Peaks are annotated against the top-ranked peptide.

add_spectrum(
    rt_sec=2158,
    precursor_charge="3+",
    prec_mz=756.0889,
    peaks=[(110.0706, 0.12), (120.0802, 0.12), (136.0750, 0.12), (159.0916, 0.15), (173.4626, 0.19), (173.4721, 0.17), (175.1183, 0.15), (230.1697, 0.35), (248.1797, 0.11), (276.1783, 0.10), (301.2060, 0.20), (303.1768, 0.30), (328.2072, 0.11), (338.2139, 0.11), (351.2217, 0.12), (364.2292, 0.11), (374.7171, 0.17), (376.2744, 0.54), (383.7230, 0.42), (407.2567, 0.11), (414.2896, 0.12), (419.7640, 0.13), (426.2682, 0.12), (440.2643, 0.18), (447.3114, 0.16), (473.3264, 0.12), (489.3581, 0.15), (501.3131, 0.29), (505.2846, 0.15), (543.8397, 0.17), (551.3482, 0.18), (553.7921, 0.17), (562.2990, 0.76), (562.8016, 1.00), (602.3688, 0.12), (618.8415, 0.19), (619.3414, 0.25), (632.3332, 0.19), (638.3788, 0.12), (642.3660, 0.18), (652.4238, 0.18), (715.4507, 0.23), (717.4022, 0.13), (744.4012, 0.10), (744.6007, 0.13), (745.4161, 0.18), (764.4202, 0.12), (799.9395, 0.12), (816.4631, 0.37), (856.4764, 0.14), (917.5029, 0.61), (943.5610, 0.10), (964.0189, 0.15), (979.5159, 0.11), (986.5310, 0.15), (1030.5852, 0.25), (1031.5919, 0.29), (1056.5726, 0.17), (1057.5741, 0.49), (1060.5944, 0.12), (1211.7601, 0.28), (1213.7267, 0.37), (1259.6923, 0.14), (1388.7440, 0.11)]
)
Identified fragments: 110.0706 (imm. H) | 175.1183 (y1) | 230.1697 (cleaved tag) | 276.1783 (b3^2+) | 301.2060 (b1) | 303.1768 (y2) | 374.7171 (b5-H2O^2+) | 383.7230 (b5^2+) | 414.2896 (b2) | 440.2643 (b6^2+) | 551.3482 (b3) | 562.2990 (b8^2+) | 562.8016 (b8^2+ iso1) | 618.8415 (b9^2+) | 619.3414 (b9^2+ iso1) | 632.3332 (y5) | 638.3788 (b4) | 745.4161 (y6) | 917.5029 (y8) | 1030.5852 (y9) | 1031.5919 (y9 iso1)
Peptide call: (+229.16)-ALHSQIEDLLTALSELQR, probability 0.99
PTMs: a TMT 6/10/11-plex tag on the N-terminus; Explained intensity: 45%; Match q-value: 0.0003; Protein: Rab-GAP TBC domain-containing protein (CTHT_0038590, G0S8M3); Location: 636-653; Organism: Chaetomium thermophilum; Measured neutral mass: 2265.245 Da; Order taken from the database: E7-D8, T11-A12, S14-L16

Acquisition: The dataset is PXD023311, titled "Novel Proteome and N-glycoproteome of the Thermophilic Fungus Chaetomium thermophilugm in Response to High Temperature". The analysed material came from Thermochaetoides thermophila. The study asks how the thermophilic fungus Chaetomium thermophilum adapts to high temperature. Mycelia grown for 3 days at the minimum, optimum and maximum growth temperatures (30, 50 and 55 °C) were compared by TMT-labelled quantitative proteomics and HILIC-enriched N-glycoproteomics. Recorded for this sample: strain: CGMCC 3.17990; material: mycelium; medium: CCM medium; time: 3 days growth; temperature: 30, 50 and 55 °C mixed in one TMT set; fraction: 17. Protease used: trypsin. Spectra were recorded on Q Exactive Plus using HCD fragmentation.